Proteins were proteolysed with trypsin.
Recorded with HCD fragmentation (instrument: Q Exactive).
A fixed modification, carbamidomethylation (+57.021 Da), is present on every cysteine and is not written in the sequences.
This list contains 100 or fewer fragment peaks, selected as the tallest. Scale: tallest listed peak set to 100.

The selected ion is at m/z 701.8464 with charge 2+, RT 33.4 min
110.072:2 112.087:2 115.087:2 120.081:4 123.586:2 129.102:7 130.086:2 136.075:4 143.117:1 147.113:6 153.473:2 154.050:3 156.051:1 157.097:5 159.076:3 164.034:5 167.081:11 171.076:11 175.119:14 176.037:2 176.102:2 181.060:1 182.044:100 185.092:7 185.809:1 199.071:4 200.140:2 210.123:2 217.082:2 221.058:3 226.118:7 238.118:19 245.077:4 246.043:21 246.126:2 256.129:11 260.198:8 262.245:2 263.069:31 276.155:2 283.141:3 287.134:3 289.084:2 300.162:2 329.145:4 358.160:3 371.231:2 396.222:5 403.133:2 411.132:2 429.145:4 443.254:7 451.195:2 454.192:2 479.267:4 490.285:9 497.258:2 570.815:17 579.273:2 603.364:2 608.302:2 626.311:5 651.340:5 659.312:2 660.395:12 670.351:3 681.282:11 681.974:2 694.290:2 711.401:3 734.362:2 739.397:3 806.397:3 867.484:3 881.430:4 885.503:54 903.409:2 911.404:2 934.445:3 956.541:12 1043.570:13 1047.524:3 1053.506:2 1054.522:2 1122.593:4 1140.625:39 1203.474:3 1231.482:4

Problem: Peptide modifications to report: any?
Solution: Yes, this peptide carries oxidation on M2.

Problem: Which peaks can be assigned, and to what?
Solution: 147.113 y1; 260.198 y2; 490.285 y4; 603.364 y5; 660.395 y6; 885.503 y8; 443.254 y8++; 956.541 y9; 1043.570 y10; 1140.625 y11; 570.815 y11++; 263.069 b2; 129.102 y1-H2O; 130.086 y1-NH3; 371.231 y3-H2O; 867.484 y8-H2O; 199.071 b2-CH4SO; 429.145 b4-H2O; 454.192 b5-CH4SO; 238.118 PSA-H2O internal; 256.129 PSA internal; 283.141 PQG internal; 396.222 PQGL internal; 626.311 PQGLTE internal

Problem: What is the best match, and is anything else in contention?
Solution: DM(ox)PSAPQGLTELK
Confidence in the match: 99%

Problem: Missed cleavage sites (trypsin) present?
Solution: There are none.

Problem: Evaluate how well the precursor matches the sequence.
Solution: A theoretical m/z of 701.8478 puts the error at -1.9 ppm.

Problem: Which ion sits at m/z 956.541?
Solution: The peak at m/z 956.541 is the ion y9, which here means the last 9 residues (APQGLTELK), charge 1+.

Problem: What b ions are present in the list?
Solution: b2.